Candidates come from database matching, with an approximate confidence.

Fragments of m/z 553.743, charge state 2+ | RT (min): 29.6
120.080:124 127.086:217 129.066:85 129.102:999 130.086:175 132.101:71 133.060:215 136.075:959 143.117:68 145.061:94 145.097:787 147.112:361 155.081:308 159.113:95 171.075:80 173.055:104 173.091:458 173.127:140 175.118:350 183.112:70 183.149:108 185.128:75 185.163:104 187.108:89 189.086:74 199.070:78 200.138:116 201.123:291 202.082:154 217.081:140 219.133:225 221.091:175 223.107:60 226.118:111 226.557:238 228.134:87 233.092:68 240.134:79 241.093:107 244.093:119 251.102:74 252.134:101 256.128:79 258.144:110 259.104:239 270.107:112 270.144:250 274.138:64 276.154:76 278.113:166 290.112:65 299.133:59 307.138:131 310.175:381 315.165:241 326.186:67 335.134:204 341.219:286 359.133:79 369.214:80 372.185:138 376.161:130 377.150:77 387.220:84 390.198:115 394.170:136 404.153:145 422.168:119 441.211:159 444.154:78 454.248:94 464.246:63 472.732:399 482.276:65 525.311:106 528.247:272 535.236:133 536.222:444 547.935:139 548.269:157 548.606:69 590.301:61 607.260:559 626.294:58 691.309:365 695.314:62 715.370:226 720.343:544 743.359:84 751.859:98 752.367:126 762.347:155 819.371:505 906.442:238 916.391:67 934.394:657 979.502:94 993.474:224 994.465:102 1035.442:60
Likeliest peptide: ATDGAYSMYK (prob. 99%)
Molecular formula: C48H71N11O17S
Calculated mass: 1105.4750 Da
Bonds covered: 9 of 9
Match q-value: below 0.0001
Peptide ends: one end was not made by the enzyme
Identified fragments:
y1-H2O: 129.102
y1-NH3: 130.086
imm Y: 136.075
a2: 145.097
y1: 147.112
b2-H2O: 155.081
b2: 173.091
int DGA: 244.093
b3-H2O: 270.107
y2: 310.175
y3: 441.211
y4: 528.247
y5: 691.309
y6: 762.347
y7: 819.371
y8-H2O: 916.391
y8: 934.394
y9: 1035.442

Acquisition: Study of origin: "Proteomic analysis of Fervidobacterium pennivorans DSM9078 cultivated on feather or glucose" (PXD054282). Sample source (organism): Fervidobacterium pennivorans DSM 9078. Recorded for this sample: strain: DSM 9078; genome: CP003260. The digesting enzyme was trypsin. For these measurements the instrument was Orbitrap Exploris 480.